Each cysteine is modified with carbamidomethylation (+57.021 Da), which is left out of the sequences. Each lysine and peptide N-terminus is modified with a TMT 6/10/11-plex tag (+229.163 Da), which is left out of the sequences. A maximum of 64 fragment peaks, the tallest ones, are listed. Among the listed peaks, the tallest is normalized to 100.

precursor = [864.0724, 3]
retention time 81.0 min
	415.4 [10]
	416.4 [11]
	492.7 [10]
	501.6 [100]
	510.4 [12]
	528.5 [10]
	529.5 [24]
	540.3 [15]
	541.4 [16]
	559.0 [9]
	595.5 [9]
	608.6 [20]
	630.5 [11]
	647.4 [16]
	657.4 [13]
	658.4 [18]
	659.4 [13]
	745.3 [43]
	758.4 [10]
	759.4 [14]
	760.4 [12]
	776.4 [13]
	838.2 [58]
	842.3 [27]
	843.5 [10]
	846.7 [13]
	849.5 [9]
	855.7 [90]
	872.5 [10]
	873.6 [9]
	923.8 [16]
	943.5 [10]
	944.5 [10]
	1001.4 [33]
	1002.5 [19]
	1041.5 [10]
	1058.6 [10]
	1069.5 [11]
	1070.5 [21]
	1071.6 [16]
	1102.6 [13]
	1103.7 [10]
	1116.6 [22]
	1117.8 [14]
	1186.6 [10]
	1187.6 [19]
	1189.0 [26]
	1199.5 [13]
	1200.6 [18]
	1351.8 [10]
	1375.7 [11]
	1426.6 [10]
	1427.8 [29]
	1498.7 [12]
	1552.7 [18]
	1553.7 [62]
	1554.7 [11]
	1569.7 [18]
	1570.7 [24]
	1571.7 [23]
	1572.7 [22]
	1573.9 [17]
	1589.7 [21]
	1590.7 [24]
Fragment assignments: 510.4 (y4), 647.4 (y5), 776.4 (y6), 1001.4 (y8), 1116.6 (y9), 559.0 (y9++), 608.6 (y10++), 923.8 (y16++), 416.4 (b1), 630.5 (b3), 1102.6 (b7), 1375.7 (b10), 1589.7 (b12), 758.4 (y6-H2O), 501.6 (y8++ or a2), 529.5 (b2 or y14-H2O+++), 745.3 (b4 or y13++), 1002.5 (y8 M+1), 1103.7 (b7 M+1), 1590.7 (b12 M+1)
Candidate: WITDNQDSADVDPQEHSFTR
Match confidence: near certain
Other possibilities: none in contention
Monoisotopic mass: 2589.1935 Da; Error: +0.7 ppm; Matched intensity: 35%; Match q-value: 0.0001; Species: Mus musculus; Observed mass: 2589.195 Da

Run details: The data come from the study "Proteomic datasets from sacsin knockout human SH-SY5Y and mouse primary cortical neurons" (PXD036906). The sample originates from Mus musculus. The digestion used trypsin. Ion dissociation was performed by CID. Fragment masses are of low resolution, good to about 0.5 m/z.